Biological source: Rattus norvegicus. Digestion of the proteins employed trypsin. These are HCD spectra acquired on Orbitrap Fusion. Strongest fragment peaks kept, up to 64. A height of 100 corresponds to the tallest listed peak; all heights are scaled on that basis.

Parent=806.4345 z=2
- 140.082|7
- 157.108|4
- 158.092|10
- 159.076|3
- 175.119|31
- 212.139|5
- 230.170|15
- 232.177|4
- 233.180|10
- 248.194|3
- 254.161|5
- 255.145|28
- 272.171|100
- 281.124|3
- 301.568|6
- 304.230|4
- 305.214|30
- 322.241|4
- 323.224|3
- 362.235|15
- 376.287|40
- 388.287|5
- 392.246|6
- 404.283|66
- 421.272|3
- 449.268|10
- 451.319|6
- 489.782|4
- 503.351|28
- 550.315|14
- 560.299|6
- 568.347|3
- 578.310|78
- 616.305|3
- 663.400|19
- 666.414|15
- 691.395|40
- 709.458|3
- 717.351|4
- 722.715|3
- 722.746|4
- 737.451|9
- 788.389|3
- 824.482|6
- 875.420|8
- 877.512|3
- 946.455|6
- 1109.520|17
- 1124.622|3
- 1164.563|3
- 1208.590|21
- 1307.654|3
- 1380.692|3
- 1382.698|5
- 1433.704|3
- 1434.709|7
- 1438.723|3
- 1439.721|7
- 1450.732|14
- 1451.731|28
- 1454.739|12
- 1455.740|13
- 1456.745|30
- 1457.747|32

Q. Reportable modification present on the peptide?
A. Yes, it has a TMTpro tag on the N-terminus.

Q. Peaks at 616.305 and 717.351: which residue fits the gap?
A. They sit 101.046 apart, and that matches threonine (T) (residue mass 101.048).

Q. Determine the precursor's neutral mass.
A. Result 1610.854 Da; calc: (m/z − 1.00728) × 2.

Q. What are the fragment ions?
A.
mz,ion
175.12,y1
272.17,y2
616.31,y6
717.35,y7
788.39,y8
875.42,y9
946.46,y10
1109.52,y11
1208.59,y12
404.28,b1
503.35,b2
666.41,b3
737.45,b4
824.48,b5
1124.62,b9
157.11,y1-H2O
158.09,y1-NH3
254.16,y2-H2O
255.15,y2-NH3
877.51,b6-H2O
376.29,a1
709.46,a4
159.08,int(AS)
305.21,cleaved tag

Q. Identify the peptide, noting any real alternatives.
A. (tmtpro)-VVYASATGASEPR
Estimated probability: 99%

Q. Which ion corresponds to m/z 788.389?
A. The identity of the m/z 788.389 peak is y8: the last 8 residues (ATGASEPR), charge 1+.

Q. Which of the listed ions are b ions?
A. b1, b2, b3, b4, b5 and b9.